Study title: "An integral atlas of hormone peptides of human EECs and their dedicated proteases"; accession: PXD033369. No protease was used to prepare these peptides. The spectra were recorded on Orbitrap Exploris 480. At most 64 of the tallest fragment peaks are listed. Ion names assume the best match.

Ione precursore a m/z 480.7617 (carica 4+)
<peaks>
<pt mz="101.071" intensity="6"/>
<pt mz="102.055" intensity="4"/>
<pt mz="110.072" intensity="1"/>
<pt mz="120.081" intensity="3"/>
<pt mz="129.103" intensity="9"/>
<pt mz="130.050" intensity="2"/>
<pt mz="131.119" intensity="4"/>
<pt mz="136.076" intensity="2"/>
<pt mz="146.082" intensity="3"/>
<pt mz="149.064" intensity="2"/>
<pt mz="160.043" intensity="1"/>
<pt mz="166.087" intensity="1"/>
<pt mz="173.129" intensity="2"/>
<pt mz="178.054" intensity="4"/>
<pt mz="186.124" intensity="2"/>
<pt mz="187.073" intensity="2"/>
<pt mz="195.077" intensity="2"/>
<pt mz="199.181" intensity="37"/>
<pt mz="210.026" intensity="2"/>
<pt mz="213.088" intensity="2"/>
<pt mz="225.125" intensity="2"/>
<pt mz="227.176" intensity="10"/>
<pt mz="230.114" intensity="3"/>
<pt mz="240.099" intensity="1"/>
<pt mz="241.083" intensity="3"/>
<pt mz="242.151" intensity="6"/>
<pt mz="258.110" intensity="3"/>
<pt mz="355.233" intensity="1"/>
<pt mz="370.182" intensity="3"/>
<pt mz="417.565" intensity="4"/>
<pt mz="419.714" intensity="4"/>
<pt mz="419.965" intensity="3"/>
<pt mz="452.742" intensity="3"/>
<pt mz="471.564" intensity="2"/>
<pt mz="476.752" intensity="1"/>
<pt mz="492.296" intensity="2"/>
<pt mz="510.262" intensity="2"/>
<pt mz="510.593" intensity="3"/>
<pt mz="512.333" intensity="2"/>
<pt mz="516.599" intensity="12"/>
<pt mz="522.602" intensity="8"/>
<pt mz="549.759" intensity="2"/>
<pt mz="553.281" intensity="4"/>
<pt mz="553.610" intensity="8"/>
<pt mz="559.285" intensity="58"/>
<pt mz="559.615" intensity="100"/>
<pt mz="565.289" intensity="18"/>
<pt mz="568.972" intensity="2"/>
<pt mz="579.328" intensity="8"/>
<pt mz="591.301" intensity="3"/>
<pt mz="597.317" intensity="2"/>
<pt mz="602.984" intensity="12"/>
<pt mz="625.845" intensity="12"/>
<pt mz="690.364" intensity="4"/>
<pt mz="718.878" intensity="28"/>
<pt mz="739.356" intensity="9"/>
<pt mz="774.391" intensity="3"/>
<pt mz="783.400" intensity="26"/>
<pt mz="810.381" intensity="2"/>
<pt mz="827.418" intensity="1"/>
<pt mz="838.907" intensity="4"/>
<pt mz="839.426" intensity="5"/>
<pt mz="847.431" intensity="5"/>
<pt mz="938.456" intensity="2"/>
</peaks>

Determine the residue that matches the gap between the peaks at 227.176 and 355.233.
The difference is 128.057, which corresponds to glutamine (Q), residue mass 128.059.

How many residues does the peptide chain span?
It contains 17 residues.

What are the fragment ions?
ion	m/z
y1 +F	166.09
y4 +ARV	492.30
y5 +S	579.33
y6 +C(cam)	739.36
y6^2+	370.18
y11^2+	625.85
y11^3+	417.57
y12^2+ +E	690.36
y13^2+ +G	718.88
y14^2+ +E	783.40
y14^3+	522.60
y15^2+ +Q	847.43
y15^3+	565.29
y16^3+ +L	602.98
b2 +LL	227.18
b3 +Q	355.23
y14-H2O^2+	774.39
a2	199.18
GK internal	186.12
EG internal	187.07
QE-CO internal	230.11
QE-H2O internal	240.10
LQ internal	242.15
QE internal	258.11
imm(Q)	101.07
imm(E)	102.06
imm(F)	120.08

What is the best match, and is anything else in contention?
LLQEGEGRLGKC(cam)SARVF
Est. probability: 99%

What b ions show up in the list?
b2 and b3.

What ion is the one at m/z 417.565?
m/z 417.565: y11^3+, the last 11 residues (GRLGKCSARVF), charge 3+.

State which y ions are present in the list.
y1, y4, y5, y6, y11, y12, y13, y14, y15 and y16.